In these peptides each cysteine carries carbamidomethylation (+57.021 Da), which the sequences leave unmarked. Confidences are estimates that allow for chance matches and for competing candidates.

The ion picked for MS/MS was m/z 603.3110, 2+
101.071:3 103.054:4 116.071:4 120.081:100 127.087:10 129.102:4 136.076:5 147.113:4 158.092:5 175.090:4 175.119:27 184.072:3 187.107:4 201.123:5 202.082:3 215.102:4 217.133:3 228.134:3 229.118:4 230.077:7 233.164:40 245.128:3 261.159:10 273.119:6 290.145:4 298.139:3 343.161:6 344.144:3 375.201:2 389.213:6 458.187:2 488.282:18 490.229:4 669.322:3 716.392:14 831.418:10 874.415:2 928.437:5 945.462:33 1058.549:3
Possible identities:
  FLNDIDVVDR | almost certain
PTMs: none
Formula: C53H84N14O18
Calculated mass: 1204.6088 Da
Matched intensity: 85%
Cleavages seen: 8 of 9
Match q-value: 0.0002
Observed mass: 1204.607 Da
Residues the ladder does not order: I5-D6
Assigned peaks: 175.119 [y1], 290.145 [y2], 389.213 [y3], 488.282 [y4], 716.392 [y6], 831.418 [y7], 945.462 [y8], 1058.549 [y9], 261.159 [b2], 375.201 [b3], 490.229 [b4], 158.092 [y1-NH3], 273.119 [y2-NH3], 928.437 [y8-NH3], 233.164 [a2], 187.107 [int. DV-CO], 201.123 [int. DI-CO], 202.082 [int. ND-CO], 215.102 [int. DV], 228.134 [int. LN], 229.118 [int. DI], 230.077 [int. ND], 343.161 [int. LND], 344.144 [int. DID], 458.187 [int. NDID], 120.081 [imm(F)]

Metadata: Sample from Brugia malayi. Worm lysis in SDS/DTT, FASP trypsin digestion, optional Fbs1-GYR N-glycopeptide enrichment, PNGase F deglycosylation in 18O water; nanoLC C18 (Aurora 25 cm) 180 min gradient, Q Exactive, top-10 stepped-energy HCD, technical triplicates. Sample conditions: material: microfilariae; time: microfilariae; treatment: PNGase F deglycosylation in 18O water; extract: total tryptic peptides (no enrichment). Protein cleavage by trypsin. Acquisition details: instrument Q Exactive, fragmentation HCD.